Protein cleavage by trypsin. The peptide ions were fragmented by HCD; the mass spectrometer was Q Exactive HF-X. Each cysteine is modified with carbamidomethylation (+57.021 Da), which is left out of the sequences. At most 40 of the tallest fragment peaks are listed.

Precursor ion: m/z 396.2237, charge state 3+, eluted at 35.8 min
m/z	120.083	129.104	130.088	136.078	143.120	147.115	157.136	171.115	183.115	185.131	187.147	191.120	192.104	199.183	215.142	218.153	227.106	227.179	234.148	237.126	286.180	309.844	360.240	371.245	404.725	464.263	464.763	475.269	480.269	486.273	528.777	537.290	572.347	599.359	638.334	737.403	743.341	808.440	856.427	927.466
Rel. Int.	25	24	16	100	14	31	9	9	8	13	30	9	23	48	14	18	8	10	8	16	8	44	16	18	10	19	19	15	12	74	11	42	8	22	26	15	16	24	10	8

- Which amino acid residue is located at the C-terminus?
  K, lysine.

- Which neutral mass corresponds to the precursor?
  It comes to 1185.649 Da, via (m/z − 1.00728) × 3.

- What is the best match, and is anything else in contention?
  1. LNDRLDEIAK (high, 99%)

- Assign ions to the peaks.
    129.10 y1-H2O+
  130.09 y1-NH3+
  147.12 y1+
  218.15 y2+
  480.27 y8++
  528.78 y9-NH3++
  537.29 y9++
  856.43 b7+

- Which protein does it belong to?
  AAA family ATPase (MX635_07175, A0AAW8RDH5, Carnobacterium divergens), residues 389 to 398; it is shared, with other genes numbering 1.

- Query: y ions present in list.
  y1, y2, y8 and y9.

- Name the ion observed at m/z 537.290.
  You are looking at y9++ at m/z 537.290, which corresponds to the last 9 residues (NDRLDEIAK), charge 2+.

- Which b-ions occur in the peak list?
  b7.